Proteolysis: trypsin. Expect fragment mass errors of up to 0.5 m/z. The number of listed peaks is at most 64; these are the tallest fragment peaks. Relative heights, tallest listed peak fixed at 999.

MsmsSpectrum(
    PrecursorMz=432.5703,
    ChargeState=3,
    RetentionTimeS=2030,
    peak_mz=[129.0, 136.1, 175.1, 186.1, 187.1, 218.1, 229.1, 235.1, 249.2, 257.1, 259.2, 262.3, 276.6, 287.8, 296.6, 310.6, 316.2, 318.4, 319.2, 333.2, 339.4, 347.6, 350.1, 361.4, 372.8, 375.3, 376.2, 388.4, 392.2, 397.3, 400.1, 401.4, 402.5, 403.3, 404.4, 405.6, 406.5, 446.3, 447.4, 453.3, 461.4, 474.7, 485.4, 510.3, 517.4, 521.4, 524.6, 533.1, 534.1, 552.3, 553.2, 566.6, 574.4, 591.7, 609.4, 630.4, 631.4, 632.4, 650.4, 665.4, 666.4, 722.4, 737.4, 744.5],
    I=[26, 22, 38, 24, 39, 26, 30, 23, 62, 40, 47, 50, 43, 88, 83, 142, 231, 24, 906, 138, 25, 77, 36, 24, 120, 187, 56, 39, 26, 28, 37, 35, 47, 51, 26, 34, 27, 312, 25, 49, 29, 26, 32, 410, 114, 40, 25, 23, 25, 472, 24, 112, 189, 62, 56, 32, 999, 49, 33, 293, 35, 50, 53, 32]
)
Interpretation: LSHDVIGGAAIDK
Estimated confidence: 99%
Explained intensity: 54%
Bond coverage: 7 of 12
Observed mass: 1294.689 Da
Cleavage: one end was not made by the enzyme
Peak labels:
mz,ion
375.3,y3
446.3,y4
517.4,y5
574.4,y6
287.8,y6++
631.4,y7
316.2,y7++
744.5,y8
372.8,y8++
453.3,b4
552.3,b5
665.4,b6
333.2,b6++
722.4,b7
566.6,b12-H2O++
376.2,y3 13C
447.4,y4 13C
553.2,b5 13C
632.4,y7 13C
666.4,b6 13C